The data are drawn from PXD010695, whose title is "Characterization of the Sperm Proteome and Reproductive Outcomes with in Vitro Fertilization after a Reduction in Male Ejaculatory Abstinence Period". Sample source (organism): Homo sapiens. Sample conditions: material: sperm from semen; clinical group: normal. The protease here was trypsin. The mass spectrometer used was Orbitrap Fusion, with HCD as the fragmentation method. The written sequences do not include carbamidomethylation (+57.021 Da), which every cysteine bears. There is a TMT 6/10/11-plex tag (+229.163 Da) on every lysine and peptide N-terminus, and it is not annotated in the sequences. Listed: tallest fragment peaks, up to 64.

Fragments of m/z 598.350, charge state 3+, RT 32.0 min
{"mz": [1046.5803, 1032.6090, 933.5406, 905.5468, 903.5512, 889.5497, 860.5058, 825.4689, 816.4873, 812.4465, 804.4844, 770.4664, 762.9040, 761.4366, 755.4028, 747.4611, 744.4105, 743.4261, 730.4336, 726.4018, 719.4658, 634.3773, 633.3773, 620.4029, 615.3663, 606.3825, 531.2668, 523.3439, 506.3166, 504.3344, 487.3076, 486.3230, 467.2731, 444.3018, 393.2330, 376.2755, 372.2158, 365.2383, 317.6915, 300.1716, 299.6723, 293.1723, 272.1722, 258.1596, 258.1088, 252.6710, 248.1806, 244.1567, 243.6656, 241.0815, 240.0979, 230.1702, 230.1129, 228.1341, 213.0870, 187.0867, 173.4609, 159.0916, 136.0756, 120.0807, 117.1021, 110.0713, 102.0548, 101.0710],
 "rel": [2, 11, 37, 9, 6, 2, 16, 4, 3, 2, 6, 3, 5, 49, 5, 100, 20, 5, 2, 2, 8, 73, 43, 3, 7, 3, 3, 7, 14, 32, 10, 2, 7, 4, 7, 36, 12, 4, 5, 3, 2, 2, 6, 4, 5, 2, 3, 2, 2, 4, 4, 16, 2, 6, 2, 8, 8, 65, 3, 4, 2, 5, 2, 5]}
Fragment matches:
- 376.28: y1
- 504.33: y2
- 252.67: y2²⁺
- 633.38: y3
- 761.44: y4
- 860.51: y5
- 1046.58: y6
- 393.23: b1
- 506.32: b2
- 634.38: b3
- 747.46: b4
- 933.54: b5
- 1032.61: b6
- 486.32: y2-H2O
- 487.31: y2-NH3
- 244.16: y2-NH3²⁺
- 615.37: y3-H2O
- 743.43: y4-H2O
- 744.41: y4-NH3
- 372.22: y4-H2O²⁺
- 730.43: b4-NH3
- 365.24: a1
- 606.38: a3
- 719.47: a4
- 905.55: a5
- 228.13: internal VQ
- 230.11: internal QE-CO
- 240.10: internal QE-H2O
- 258.11: internal QE
- 300.17: internal LW
- 101.07: imm. Q
- 102.05: imm. E
- 136.08: imm. Y
- 159.09: imm. W
- 230.17: whole tag
Proposed sequence: YLQLWVQEQK
Reliability: confident, 99%
Next best: n/a
Share of listed intensity explained: 84%
Residues whose order the peaks leave open: none